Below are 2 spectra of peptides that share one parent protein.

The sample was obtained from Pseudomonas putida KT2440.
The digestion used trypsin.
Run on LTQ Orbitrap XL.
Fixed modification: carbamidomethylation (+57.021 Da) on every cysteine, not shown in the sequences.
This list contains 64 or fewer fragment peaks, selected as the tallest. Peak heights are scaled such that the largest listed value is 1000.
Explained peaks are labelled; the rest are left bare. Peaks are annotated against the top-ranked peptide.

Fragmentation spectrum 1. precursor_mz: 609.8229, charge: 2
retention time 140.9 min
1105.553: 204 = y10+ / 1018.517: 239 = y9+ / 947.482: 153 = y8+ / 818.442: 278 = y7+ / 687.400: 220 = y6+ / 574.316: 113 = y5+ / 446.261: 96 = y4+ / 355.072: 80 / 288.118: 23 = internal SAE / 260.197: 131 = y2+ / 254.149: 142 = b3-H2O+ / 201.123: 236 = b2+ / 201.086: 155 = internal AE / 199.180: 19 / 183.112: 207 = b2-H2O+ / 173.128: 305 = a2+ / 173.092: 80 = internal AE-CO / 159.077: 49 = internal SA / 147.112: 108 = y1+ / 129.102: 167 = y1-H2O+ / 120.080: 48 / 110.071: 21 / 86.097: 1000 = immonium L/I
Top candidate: LSAEMLQADLK (prob. 99%)

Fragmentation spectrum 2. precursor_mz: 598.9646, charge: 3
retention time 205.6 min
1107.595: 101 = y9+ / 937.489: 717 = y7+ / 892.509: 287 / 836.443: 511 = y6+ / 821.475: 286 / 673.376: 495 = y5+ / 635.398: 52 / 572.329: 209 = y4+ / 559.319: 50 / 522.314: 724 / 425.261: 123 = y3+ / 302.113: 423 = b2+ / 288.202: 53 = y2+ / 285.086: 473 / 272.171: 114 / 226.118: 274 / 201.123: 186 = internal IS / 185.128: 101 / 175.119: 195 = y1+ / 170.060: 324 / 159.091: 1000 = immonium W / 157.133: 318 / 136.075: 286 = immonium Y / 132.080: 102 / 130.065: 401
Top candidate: WDISADGLTYTFHLR (prob. 99%)

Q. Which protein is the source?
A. Dipeptide ABC transporter-periplasmic binding protein (dppA-I, Q88PG8).

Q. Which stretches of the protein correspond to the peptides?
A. WDISADGLTYTFHLR (90-104), LSAEMLQADLK (400-410).

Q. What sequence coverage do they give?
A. Sequence coverage: 26/544 residues, 5%.